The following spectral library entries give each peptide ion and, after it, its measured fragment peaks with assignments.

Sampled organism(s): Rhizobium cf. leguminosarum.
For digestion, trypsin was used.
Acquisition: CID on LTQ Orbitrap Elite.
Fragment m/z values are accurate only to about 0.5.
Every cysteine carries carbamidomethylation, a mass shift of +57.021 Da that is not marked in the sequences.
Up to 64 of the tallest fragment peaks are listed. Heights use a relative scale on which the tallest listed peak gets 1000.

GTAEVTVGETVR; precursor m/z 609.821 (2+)
[577.3,1000]
[577.7,727]
[561.2,290] y5
[761.3,261] y7
[600.8,203] p-H2O++
[478.2,156]
[640.2,132] b7-H2O
[660.3,93] y6
[860.4,89] y8
[600.2,89]
[658.2,85] b7
[601.2,82]
[563.8,62]
[504.2,62] y4
[478.8,60]
[458.0,58] b5
[440.0,51] b5-H2O
[592.2,50]
[670.3,49]
[591.7,48]
[375.1,41] y3
[541.2,41] b6-H2O
[564.2,40]
[559.2,38] b6
[762.3,37] y7 13C
[568.8,33]
[697.2,32] b8-H2O
[359.0,31] b4
[562.1,30] y5 13C
[422.1,27]
[715.3,26] b8
[591.2,26]
[569.2,26]
[844.3,25] b9
[633.2,23]
[799.4,22]
[671.3,22]
[622.3,20]
[579.2,20]
[871.4,20]
[530.7,20]
[661.2,19] y6 13C
[548.2,18]
[1044.4,17]
[989.5,17]
[861.3,16] y8 13C
[543.2,16]
[446.1,15]
[659.2,15] b7 13C
[641.2,15] b7-H2O 13C
[1043.6,14]
[430.2,14]
[524.1,14]
[587.6,14]
[347.1,14]
[972.4,13]
[945.3,13]
[587.2,13]
[300.0,13]
[574.4,12]
[567.4,12]
[1026.5,11]
[274.0,11]
[800.3,11]
Conf.: almost certain

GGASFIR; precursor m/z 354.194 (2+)
[345.0,1000] p-H2O++
[345.5,396]
[508.2,386]
[522.2,270] y4
[435.2,231] y3
[595.2,168]
[297.0,105] y5++
[200.8,91]
[272.9,85] b4
[288.0,82] y2
[185.8,81] b3
[593.3,80] y5
[437.0,72]
[420.0,52] b5
[174.9,45] y1
[140.8,44]
[431.1,43]
[172.9,40]
[523.0,38] y4 13C
[533.1,33] b6
[464.1,25]
[605.2,25]
[453.0,24]
[253.9,24]
[248.9,23]
[275.7,22]
[255.0,22]
[244.9,21]
[402.0,20] b5-H2O
[316.5,19]
[594.1,18] y5 13C
[337.0,18]
[114.8,17]
[436.1,15] y3 13C
[243.0,15]
[504.2,14]
[577.0,14]
[432.1,14]
[430.0,13]
[335.8,13]
[276.9,12]
[392.0,12]
[419.0,11]
[575.2,11]
[158.8,11]
[363.9,11]
[463.1,11]
[348.3,11]
[224.8,11]
[460.2,10]
[534.2,10] b6 13C
[254.4,10]
[243.9,10]
[417.5,10]
Conf.: highly likely

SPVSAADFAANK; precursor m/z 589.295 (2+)
[894.3,1000] y9
[736.2,682] y7
[807.2,467] y8
[447.5,376] y9++
[895.3,375] y9 13C
[580.2,325] p-H2O++
[665.2,314] y6
[497.2,276] y10++
[757.3,266]
[993.4,228] y10
[545.7,192] y11++
[430.0,182]
[737.2,180] y7 13C
[284.0,178] b3
[808.4,174] y8 13C
[424.0,171] b5-H2O
[497.5,170]
[448.1,169]
[550.2,160] y5
[580.7,156]
[994.3,140] y10 13C
[442.0,138] b5
[642.3,138]
[571.1,127]
[371.0,121] b4
[758.3,119]
[513.2,118] b6
[748.4,112]
[529.2,108]
[820.3,105]
[666.3,105] y6 13C
[495.1,98] b6-H2O
[332.0,97] y3
[917.3,91] b10
[403.2,88] y4
[572.1,88]
[571.6,87]
[266.0,83] b3-H2O
[443.0,80]
[353.0,76] b4-H2O
[775.3,75] b8
[877.2,71] y9-NH3
[846.4,71] b9
[456.6,70]
[474.1,69]
[628.1,69] b7
[649.2,69]
[536.2,68]
[878.2,66]
[421.1,66]
[546.2,61]
[949.3,61]
[260.9,60] y2
[749.3,59]
[991.3,56]
[343.0,54] a4
[446.1,52]
[821.1,52]
[536.7,49]
[396.1,48]
[551.1,48] y5 13C
[184.9,47] b2
[511.0,47]
[1032.3,44]
Conf.: almost certain

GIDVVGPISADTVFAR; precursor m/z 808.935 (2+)
[1133.6,1000] y11
[1076.5,599] y10
[1134.6,556] y11 13C
[1077.5,282] y10 13C
[1232.7,229] y12
[866.4,180] y8
[484.2,158] b5
[1233.6,142] y12 13C
[541.2,114] b6
[385.0,113] b4
[779.4,98] y7
[393.1,82] y3
[751.3,76] b8
[666.3,73] y13++
[456.2,73] a5
[799.9,73] p-H2O++
[867.4,68] y8 13C
[708.4,65] y6
[577.2,62]
[357.1,56] a4
[285.9,54]
[371.0,53]
[424.0,50]
[439.2,49]
[666.8,48]
[1224.6,48] b13
[791.2,48]
[800.4,47]
[838.4,46] b9
[721.2,46]
[617.2,45]
[783.0,43]
[790.9,41]
[1135.5,40]
[1115.5,39] y11-H2O
[567.1,37]
[513.2,37] a6
[909.4,37] b10
[787.3,36]
[616.7,35] y12++
[1225.5,34] b13 13C
[663.1,32]
[340.0,32]
[780.3,29]
[792.3,29]
[696.3,29]
[396.0,28]
[593.3,28] y5
[782.6,27]
[397.1,27]
[485.2,27] b5 13C
[1041.4,26]
[1372.7,26] b14 13C
[761.3,25] y7-H2O
[928.5,25]
[466.1,25]
[752.5,24] b8 13C
[567.7,24]
[1371.8,24] b14
[709.2,24] y6 13C
[786.8,24]
[791.8,24]
[695.5,23]
[1040.5,22]
Conf.: almost certain

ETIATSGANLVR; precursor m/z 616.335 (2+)
[598.1,1000]
[716.2,867] y7
[598.6,700]
[888.4,529] y9
[817.3,489] y8
[629.2,480] y6
[607.1,407] p-H2O++
[501.2,310] y4
[498.1,309] b5-H2O
[805.6,305]
[806.3,289]
[589.6,227]
[818.3,218] y8 13C
[444.1,213]
[607.6,207]
[717.2,193] y7 13C
[806.7,179]
[671.1,169]
[480.0,168]
[589.2,168]
[567.1,164]
[630.2,163] y6 13C
[326.0,160] b3-H2O
[396.9,157]
[373.1,150]
[701.1,138]
[587.5,137]
[585.2,124] b6-H2O
[701.6,120]
[415.1,115] b4
[387.2,115] y3
[492.2,114]
[492.6,113]
[273.9,111] y2
[1001.5,107] y10
[940.3,107] b10-H2O
[307.9,107]
[543.2,107]
[516.1,105] b5
[606.6,104]
[889.3,100] y9 13C
[1039.4,98] b11-H2O
[549.1,97]
[587.8,96]
[501.6,92]
[572.2,89] y5
[713.3,84] b8-H2O
[799.4,83] y8-H2O
[807.0,82]
[581.2,81]
[600.1,81]
[444.4,81]
[1040.4,80]
[470.1,76]
[1057.4,75] b11
[633.1,74]
[736.6,74]
[573.2,73]
[651.7,73]
[516.6,71]
[326.9,71]
[560.0,69]
[737.1,68]
[212.9,67] b2-H2O
Conf.: almost certain